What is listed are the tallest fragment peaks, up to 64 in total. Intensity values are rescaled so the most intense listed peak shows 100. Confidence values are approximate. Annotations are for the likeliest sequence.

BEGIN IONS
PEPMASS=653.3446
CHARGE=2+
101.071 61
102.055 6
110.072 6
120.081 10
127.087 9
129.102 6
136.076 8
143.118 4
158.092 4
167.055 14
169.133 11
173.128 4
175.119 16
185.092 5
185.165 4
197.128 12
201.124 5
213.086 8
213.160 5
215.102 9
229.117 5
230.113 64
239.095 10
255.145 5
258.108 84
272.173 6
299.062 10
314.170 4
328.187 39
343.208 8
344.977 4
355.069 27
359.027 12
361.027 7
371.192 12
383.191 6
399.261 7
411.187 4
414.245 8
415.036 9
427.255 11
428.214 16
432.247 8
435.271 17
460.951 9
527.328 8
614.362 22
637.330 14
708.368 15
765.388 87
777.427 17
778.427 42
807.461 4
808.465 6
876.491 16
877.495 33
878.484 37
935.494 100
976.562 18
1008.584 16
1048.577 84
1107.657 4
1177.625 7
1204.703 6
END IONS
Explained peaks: 175.119 = y1; 435.271 = y3; 637.330 = y5; 708.368 = y6; 765.388 = y7; 935.494 = y9; 1048.577 = y10; 258.108 = b2; 371.192 = b3; 428.214 = b4; 158.092 = y1-NH3; 230.113 = a2; 201.124 = int DL-CO; 229.117 = int DL; 120.081 = Imm-F
Peptide: AE[+57.0215]LGLGASDLFR - 0.45 or [+57.0215]-AELGLGASDLFR - 0.40
Taxon: Pseudomonas aeruginosa

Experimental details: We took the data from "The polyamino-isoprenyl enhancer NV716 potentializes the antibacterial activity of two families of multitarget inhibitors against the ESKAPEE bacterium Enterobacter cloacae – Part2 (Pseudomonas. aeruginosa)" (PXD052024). This sample is of Pseudomonas aeruginosa BWHPSA046 origin. Recorded for this sample: strain: PAO1; material: total cell lysate; extract: streptavidin enrichment of desthiobiotin-clicked proteins. Digestion enzyme: trypsin. Source instrument: Q Exactive Plus. Charge deconvolution was applied to those fragments whose charge was readable.